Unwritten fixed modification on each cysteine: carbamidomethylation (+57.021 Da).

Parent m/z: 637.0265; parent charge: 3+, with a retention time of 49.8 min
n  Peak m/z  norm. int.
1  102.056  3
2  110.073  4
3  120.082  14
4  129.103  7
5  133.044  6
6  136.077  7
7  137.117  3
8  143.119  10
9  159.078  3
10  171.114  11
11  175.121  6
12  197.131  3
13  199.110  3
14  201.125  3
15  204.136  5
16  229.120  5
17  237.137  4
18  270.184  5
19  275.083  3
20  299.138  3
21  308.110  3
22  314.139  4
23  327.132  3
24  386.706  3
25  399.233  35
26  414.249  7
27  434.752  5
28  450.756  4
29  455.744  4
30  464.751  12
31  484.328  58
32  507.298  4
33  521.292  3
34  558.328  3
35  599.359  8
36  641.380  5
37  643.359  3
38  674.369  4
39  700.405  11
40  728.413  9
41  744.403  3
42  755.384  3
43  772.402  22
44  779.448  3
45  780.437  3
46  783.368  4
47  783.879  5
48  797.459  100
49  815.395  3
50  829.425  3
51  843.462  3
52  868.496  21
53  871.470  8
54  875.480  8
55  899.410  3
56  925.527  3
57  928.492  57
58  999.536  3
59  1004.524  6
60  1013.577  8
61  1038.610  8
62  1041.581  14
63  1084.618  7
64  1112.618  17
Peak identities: [(102.056, "Imm-E"), (143.119, "int. GL-CO"), (171.114, "int. GL"), (175.121, "y1"), (197.131, "int. PV"), (199.110, "int. PT"), (201.125, "int. EV-CO"), (229.120, "int. EV"), (270.184, "int. VGL"), (314.139, "int. PTD"), (386.706, "b7 2+"), (399.233, "y7 2+"), (434.752, "y8 2+"), (455.744, "b9-H2O 2+"), (464.751, "b9 2+"), (484.328, "y4"), (521.292, "b10 2+"), (599.359, "y5"), (643.359, "b6"), (700.405, "y6"), (744.403, "a7"), (772.402, "b7"), (779.448, "y7-H2O"), (780.437, "y7-NH3"), (797.459, "y7"), (868.496, "y8"), (871.470, "b8"), (928.492, "b9"), (1013.577, "a10"), (1038.610, "y10"), (1041.581, "b10"), (1084.618, "a11"), (1112.618, "b11")]
Top candidate: LRQTSGEVGLAPTDPVLR
Assignment confidence: confident, 99%
Alternative assignments: none in contention
Modified residues: none | Elemental formula: C82H141N25O27 | Calculated monoisotopic mass: 1908.0429 Da | Species: Homo sapiens | Observed mass: 1908.058 Da

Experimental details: Organism of origin: Homo sapiens. Sample conditions: extract: whole proteome; method: triplex SILAC (light/medium/heavy), basic reversed-phase fractionation, Q Exactive; silac mix: light lenalidomide 1 uM, medium lenalidomide 10 uM, heavy DMSO; fraction: 02. Digestion was done with trypsin. The fragmentation method was HCD.